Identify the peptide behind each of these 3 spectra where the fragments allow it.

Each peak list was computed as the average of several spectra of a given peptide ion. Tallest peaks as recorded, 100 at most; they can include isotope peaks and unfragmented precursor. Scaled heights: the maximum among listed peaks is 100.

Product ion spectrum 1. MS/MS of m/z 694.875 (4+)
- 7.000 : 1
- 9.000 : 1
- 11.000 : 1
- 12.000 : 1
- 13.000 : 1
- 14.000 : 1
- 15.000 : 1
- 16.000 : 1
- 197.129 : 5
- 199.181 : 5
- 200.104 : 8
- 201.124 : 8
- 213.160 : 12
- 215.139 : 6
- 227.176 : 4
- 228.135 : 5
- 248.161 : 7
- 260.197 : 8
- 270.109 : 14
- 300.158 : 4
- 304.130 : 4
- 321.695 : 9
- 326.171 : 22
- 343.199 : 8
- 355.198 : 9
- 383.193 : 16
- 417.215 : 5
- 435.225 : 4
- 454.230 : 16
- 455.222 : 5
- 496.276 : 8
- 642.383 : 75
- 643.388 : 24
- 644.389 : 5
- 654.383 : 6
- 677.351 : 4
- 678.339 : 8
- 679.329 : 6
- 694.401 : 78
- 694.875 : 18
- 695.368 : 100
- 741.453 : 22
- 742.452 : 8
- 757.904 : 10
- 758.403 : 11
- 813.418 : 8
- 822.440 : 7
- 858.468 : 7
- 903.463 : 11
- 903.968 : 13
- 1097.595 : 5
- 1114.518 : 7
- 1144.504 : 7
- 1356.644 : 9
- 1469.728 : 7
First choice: VINDKGEN(+0.98)GWLEIPIDQLVPGDIIK
Estimated confidence: 75%
Alternative assignments: VIN(+0.98)DKGENGWLEIPIDQLVPGDIIK (15%)
Positional isomers that this scan does not fully resolve.
Assigned peaks for the first candidate: y2 260.20; y6 642.38; y6²⁺ 321.70; y7 741.45; y12²⁺ 654.38; b2 213.16; b10 1114.52; b12 1356.64; b13 1469.73; parent⁴⁺ 694.88; int(PGD) 270.11; int(PID) 326.17; int(PGDI) 383.19; int(PIDQ) 454.23; int(PGDII) 496.28; y6 13C 643.39; y6 13C2 644.39; y7 13C 742.45

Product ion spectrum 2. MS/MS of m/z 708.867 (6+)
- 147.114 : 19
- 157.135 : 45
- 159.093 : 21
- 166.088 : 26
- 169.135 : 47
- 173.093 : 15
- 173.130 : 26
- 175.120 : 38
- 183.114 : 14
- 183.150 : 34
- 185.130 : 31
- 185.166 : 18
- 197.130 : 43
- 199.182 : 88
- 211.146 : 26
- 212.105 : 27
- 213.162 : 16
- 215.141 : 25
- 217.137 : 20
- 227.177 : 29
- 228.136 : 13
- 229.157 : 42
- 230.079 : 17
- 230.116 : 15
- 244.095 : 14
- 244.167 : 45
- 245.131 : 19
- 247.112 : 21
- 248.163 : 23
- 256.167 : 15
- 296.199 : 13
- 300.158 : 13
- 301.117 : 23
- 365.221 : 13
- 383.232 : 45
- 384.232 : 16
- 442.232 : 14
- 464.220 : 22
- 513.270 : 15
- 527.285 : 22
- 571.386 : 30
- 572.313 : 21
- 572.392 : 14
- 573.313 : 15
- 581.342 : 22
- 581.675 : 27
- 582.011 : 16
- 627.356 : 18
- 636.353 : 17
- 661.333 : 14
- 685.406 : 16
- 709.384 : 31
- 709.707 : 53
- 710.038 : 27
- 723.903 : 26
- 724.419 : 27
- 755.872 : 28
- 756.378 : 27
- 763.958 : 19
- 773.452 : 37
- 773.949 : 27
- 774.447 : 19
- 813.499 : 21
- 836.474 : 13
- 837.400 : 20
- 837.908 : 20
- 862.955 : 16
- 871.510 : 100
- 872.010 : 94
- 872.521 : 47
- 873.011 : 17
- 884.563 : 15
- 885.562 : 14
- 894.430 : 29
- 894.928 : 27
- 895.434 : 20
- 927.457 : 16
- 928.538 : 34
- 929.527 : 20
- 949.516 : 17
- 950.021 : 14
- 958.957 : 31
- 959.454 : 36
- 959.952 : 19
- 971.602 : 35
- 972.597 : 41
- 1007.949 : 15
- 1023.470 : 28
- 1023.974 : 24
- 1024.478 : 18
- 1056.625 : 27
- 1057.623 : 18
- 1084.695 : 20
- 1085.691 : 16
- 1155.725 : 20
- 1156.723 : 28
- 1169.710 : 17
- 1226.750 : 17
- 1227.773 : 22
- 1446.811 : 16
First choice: VM(+15.99)VTSHLGRPTEGEYN(+0.98)EEFSLLPVVNYLKDKLSNPVR
Estimated confidence: 98%
Intensity explained: 35%; Residues whose order the peaks leave open: V1-M2, V3-E12, G13-E14, N16-L22, P23-V24, N26-Y27, S33-V36
Assigned peaks: y1 175.12; y5 572.31; y6 685.41; y7 813.50; y8 928.54; y9 1056.63; y10 1169.71; y12 1446.81; y12²⁺ 723.90; y13²⁺ 773.45; y15²⁺ 871.51; y15³⁺ 581.34; b2 247.11; b12³⁺ 442.23; b14²⁺ 755.87; b15²⁺ 837.40; b2-CH4SO 183.11; b4-CH4SO 383.23; int(PVV) 296.20; int(PVVNY) 573.31; b4-CH4SO 13C 384.23; y15³⁺ 13C 581.68; y15³⁺ 13C2 582.01; b14²⁺ 13C 756.38; y13²⁺ 13C 773.95; y13²⁺ 13C2 774.45; b15²⁺ 13C 837.91; y15²⁺ 13C 872.01; y15²⁺ 13C2 872.52; y15²⁺ 13C3 873.01; y8 13C 929.53; y9 13C 1057.62

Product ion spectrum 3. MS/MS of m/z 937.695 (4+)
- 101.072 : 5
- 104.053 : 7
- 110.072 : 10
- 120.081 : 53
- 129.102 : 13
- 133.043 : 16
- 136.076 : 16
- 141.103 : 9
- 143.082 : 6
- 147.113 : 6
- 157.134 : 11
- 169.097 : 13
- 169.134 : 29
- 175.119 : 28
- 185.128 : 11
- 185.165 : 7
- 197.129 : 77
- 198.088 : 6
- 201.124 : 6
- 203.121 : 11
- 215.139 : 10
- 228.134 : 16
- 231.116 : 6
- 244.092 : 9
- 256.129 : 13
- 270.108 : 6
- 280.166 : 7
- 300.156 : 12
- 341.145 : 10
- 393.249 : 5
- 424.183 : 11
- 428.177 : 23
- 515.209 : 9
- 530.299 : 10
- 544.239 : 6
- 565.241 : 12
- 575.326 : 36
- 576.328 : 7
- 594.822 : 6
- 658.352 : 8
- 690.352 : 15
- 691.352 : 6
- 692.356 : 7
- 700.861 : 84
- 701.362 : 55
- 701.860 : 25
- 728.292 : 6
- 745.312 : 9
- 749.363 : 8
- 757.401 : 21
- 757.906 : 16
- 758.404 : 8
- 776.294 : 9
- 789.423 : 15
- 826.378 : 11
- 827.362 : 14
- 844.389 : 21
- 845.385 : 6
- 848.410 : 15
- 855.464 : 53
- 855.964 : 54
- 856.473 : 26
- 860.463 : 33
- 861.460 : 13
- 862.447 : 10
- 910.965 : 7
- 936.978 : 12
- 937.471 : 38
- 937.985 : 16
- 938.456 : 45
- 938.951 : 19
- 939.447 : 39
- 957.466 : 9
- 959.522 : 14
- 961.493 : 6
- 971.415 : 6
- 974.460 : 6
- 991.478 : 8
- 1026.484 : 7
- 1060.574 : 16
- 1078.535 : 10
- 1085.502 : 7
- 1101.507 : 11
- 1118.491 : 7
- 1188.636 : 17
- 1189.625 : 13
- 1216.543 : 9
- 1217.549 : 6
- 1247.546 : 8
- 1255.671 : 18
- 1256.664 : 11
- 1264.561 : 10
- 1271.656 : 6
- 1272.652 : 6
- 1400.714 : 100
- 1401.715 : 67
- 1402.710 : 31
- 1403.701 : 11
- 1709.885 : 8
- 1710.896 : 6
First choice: VGANSDGSGVLC(+57.02)FPASGDSMEPVIPDGATVAVDTGNKR
Estimated confidence: 90%
Intensity explained: 72%; Residues whose order the peaks leave open: V1-A3, N4-D6, G7-G9, C12-F13, P14-E21, P22-V23, P25-D26, G27-A28, T34-K37
Assigned peaks: y1 175.12; y5 575.33; y6 690.35; y7 789.42; y8 860.46; y9 959.52; y10 1060.57; y12 1188.64; y12²⁺ 594.82; y14 1400.71; y14²⁺ 700.86; y15²⁺ 757.40; y17²⁺ 855.46; b3 228.13; b6 544.24; b9 745.31; b10 844.39; b11 957.47; b13 1264.56; y14-NH3²⁺ 692.36; b9-NH3 728.29; b10-H2O 826.38; b10-NH3 827.36; b11-H2O 939.45; b13-NH3 1247.55; a2 129.10; int(PA-CO) 141.10; int(PA) 169.10; int(PV-CO) 169.13; int(PV) 197.13; int(TV) 201.12; int(DGA) 244.09; int(PAS) 256.13; int(PDG) 270.11; int(PDGA) 341.15; int(PASGD) 428.18; int(PASGDS) 515.21; immonium M 104.05; immonium F 120.08; immonium C(cam) 133.04; y5 13C 576.33; y6 13C 691.35; y14²⁺ 13C 701.36; y14²⁺ 13C2 701.86; y15²⁺ 13C 757.91; y15²⁺ 13C2 758.40; b10 13C 845.39; y17²⁺ 13C 855.96; y17²⁺ 13C2 856.47; y8 13C 861.46; y12 13C 1189.63; y14 13C 1401.72; y14 13C2 1402.71; y14 13C3 1403.70

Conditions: Taxonomy: Escherichia coli. Fragmentation by HCD.